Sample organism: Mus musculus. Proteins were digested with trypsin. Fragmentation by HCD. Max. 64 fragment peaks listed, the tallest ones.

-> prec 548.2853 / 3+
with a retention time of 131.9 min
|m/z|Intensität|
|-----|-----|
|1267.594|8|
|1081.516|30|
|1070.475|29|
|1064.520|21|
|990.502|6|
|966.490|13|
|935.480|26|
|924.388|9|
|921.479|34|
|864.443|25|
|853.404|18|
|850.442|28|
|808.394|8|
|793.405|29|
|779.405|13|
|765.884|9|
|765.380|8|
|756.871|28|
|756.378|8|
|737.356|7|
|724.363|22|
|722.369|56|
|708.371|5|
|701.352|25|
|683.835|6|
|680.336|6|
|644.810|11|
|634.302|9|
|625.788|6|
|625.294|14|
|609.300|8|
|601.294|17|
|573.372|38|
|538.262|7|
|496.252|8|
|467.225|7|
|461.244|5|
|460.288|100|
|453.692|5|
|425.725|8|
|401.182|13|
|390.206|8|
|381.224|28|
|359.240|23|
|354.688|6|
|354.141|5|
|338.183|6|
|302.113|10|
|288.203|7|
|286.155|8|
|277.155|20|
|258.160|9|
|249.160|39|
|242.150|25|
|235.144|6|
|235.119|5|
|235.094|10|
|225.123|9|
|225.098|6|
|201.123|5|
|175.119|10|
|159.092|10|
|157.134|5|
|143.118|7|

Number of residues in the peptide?
The peptide has 15 residues.

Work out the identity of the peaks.
175.12 (y1), 201.12 (internal IS), 225.10 (internal SH), 225.12 (b2-NH3), 242.15 (b2), 288.20 (y2), 338.18 (internal ISH), 354.14 (internal SHE), 354.69 (b6++), 359.24 (y3), 390.21 (b7++), 425.73 (b8++), 460.29 (y4), 461.24 (b9++), 467.23 (internal ISHE), 573.37 (y5), 601.29 (y11++), 644.81 (y12++), 701.35 (y13++), 708.37 (b6), 722.37 (y6), 756.38 (y14-H2O++), 756.87 (y14-NH3++), 765.38 (y14++), 765.88 (y14++ isotope), 779.41 (b7), 793.41 (y7), 850.44 (b8), 864.44 (y8), 921.48 (b9), 935.48 (y9), 1064.52 (y10), 1070.48 (b10)

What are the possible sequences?
LQISHEAAAC[+45.9877]ITALR, probability 99%